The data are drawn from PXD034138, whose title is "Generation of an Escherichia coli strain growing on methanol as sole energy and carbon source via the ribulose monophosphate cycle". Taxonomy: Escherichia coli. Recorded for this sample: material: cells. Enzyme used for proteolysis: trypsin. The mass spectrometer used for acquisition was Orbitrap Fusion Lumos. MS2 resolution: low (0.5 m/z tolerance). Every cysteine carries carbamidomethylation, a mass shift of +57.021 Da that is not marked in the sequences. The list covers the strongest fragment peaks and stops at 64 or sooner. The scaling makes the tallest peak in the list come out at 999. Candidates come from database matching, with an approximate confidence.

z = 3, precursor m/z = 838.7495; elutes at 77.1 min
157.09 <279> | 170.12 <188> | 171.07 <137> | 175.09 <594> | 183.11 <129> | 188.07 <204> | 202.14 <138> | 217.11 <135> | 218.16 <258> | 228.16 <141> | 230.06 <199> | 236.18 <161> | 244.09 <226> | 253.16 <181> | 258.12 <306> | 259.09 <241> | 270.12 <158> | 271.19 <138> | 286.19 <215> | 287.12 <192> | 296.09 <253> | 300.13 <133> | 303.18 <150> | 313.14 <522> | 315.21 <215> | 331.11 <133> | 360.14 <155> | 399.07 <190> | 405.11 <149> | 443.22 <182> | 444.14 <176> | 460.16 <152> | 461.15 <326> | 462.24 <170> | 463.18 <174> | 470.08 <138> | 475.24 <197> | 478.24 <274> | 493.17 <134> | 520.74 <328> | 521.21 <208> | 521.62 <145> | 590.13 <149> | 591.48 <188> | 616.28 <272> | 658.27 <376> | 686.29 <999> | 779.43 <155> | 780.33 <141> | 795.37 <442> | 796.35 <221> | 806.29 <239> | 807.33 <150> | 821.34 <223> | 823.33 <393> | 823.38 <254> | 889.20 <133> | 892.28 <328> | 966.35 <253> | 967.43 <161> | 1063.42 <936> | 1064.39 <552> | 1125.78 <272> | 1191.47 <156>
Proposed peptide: (+43.01)-IRFPEHCGIGIKPCSEEGTKR (80%); another sequence or form (20%)
Assignments:
  175.09 y1
  296.09 b2-NH3 or y5²⁺
  303.18 y2
  313.14 b2
  360.14 y6²⁺
  443.22 b3-NH3 or y4-H2O
  460.16 b3
  461.15 y4
  520.74 b8²⁺
  590.13 y5
  658.27 a5
  686.29 b5
  795.37 a6
  806.29 y7 or b6-NH3
  823.33 b6
  966.35 y8
  967.43 y8 13C
  1063.42 y9
  1064.39 y9 13C
  1191.47 y10